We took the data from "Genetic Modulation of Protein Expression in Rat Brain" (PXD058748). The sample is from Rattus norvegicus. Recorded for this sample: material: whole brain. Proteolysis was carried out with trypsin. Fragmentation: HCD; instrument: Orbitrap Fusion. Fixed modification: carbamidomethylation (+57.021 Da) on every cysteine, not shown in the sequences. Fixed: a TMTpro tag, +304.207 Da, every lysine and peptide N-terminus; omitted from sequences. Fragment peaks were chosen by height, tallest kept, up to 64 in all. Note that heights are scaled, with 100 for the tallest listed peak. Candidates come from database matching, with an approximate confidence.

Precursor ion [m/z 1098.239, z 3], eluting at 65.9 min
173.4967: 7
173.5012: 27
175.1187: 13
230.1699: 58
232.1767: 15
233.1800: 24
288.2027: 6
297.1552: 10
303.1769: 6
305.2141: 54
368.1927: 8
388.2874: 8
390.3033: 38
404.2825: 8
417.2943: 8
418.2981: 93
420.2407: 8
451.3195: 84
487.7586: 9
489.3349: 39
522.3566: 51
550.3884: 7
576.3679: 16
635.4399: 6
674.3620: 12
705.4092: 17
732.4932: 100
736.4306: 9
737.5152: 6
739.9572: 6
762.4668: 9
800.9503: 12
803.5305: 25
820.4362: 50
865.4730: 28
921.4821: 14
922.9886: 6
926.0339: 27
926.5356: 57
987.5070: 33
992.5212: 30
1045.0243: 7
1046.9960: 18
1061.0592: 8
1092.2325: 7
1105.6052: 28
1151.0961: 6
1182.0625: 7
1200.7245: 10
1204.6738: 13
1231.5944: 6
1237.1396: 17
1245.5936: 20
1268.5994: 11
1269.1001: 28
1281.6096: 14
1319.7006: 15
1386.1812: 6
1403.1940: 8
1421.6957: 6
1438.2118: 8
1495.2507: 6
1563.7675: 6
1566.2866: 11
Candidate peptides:
1. LASEDTALVDEDEERDTPAQAPLAK (prob. 99%)
Modifications: only the fixed ones; Elemental formula: C128[13C]14H232N32[15N]4O52; Backbone bonds with an ion: 20 of 24; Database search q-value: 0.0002; Taxon: Rattus norvegicus; Measured neutral mass: 3291.695 Da; Order not fixed by the main ion series: R15-D16, T17-Q20
Fragment ions:
173.4967: 7 n/a
173.5012: 27 n/a
175.1187: 13 n/a
230.1699: 58 n/a
232.1767: 15 n/a
233.1800: 24 n/a
288.2027: 6 n/a
297.1552: 10 int(PAQ)
303.1769: 6 n/a
305.2141: 54 intact tag
368.1927: 8 int(PAQA)
388.2874: 8 n/a
390.3033: 38 a1+
404.2825: 8 n/a
417.2943: 8 n/a
418.2981: 93 b1+
420.2407: 8 n/a
451.3195: 84 y1+
487.7586: 9 n/a
489.3349: 39 b2+
522.3566: 51 y2+
550.3884: 7 n/a
576.3679: 16 b3+
635.4399: 6 y3+
674.3620: 12 n/a
705.4092: 17 b4+
732.4932: 100 y4+
736.4306: 9 y11++
737.5152: 6 n/a
739.9572: 6 n/a
762.4668: 9 n/a
800.9503: 12 y12++
803.5305: 25 y5+
820.4362: 50 b5+
865.4730: 28 y13++
921.4821: 14 b6+
922.9886: 6 y14++
926.0339: 27 n/a
926.5356: 57 n/a
987.5070: 33 y15++
992.5212: 30 b7+
1045.0243: 7 y16++
1046.9960: 18 b16++
1061.0592: 8 n/a
1092.2325: 7 precursor-H2O+++
1105.6052: 28 b8+
1151.0961: 6 y18++
1182.0625: 7 n/a
1200.7245: 10 y9+
1204.6738: 13 b9+
1231.5944: 6 n/a
1237.1396: 17 y20++
1245.5936: 20 b20++
1268.5994: 11 n/a
1269.1001: 28 n/a
1281.6096: 14 n/a
1319.7006: 15 b10+
1386.1812: 6 b23++
1403.1940: 8 n/a
1421.6957: 6 b24++
1438.2118: 8 y24++
1495.2507: 6 n/a
1563.7675: 6 b12+
1566.2866: 11 n/a